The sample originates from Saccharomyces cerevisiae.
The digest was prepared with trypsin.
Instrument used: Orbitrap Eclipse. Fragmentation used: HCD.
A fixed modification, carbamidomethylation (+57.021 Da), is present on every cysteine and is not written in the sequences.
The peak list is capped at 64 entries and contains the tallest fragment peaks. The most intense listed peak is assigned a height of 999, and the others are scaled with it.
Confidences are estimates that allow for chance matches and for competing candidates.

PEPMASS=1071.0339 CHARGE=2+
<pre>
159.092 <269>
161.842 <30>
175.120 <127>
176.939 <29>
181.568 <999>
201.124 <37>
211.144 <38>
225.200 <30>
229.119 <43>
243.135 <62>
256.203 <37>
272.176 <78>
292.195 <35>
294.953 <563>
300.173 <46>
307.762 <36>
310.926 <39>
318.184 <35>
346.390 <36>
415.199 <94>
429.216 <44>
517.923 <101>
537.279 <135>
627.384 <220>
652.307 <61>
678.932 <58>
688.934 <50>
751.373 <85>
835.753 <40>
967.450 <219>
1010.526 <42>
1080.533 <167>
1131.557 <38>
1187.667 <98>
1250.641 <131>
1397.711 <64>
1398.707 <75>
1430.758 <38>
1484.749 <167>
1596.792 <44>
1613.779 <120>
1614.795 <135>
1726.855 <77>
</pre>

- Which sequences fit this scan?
  EVWLESFK[+42.0106]LSEVDASGFR [confident]

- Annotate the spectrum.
  immonium W 159.092, y1 175.120, a2 201.124, b2 229.119, b3 415.199, int(WLE) 429.216, y5 537.279, y6 652.307, y7 751.373, y9 967.450, y10 1080.533, y11 1250.641, y12 1397.711, y12 isotope 1398.707, y13 1484.749, y14 1613.779, y14 isotope 1614.795, y15 1726.855

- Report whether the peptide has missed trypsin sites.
  No.